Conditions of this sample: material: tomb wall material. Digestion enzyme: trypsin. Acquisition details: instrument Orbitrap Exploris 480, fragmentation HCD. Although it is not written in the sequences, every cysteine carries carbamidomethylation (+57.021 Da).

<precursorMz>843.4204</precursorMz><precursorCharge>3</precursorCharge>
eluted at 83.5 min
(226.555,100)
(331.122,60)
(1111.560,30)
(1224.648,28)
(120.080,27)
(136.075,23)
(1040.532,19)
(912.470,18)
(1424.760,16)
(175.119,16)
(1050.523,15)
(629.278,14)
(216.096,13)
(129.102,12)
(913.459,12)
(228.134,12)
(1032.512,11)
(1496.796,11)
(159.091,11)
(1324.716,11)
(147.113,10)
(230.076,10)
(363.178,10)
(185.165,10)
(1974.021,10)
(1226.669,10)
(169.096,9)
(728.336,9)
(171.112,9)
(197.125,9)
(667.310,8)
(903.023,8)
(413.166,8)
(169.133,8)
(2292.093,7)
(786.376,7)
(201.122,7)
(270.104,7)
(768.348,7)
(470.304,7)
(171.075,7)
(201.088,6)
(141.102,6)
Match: TNDVAGDGTTTATVLAQALVHEGMR (confidence 0.90)
Mods: none
Calculated monoisotopic mass: 2527.2337 Da
Precursor mass error: +2.3 ppm
Bond coverage: 11 of 24
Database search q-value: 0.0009
Marked peaks:
(226.555,100) = unknown
(331.122,60) = b(3)+
(1111.560,30) = y(10)+
(1224.648,28) = y(11)+
(120.080,27) = unknown
(136.075,23) = unknown
(1040.532,19) = y(9)+
(912.470,18) = y(8)+
(1424.760,16) = y(13)+
(175.119,16) = y(1)+
(1050.523,15) = unknown
(629.278,14) = y(5)+
(216.096,13) = b(2)+
(129.102,12) = unknown
(913.459,12) = unknown
(228.134,12) = internal VAG
(1032.512,11) = unknown
(1496.796,11) = unknown
(159.091,11) = unknown
(1324.716,11) = unknown
(147.113,10) = unknown
(230.076,10) = internal GDG
(363.178,10) = y(3)+
(185.165,10) = unknown
(1974.021,10) = unknown
(1226.669,10) = unknown
(169.096,9) = unknown
(728.336,9) = y(6)+
(171.112,9) = unknown
(197.125,9) = unknown
(667.310,8) = unknown
(903.023,8) = unknown
(413.166,8) = b(4)-NH3+
(169.133,8) = unknown
(2292.093,7) = unknown
(786.376,7) = unknown
(201.122,7) = unknown
(270.104,7) = unknown
(768.348,7) = unknown
(470.304,7) = unknown
(171.075,7) = unknown
(201.088,6) = unknown
(141.102,6) = unknown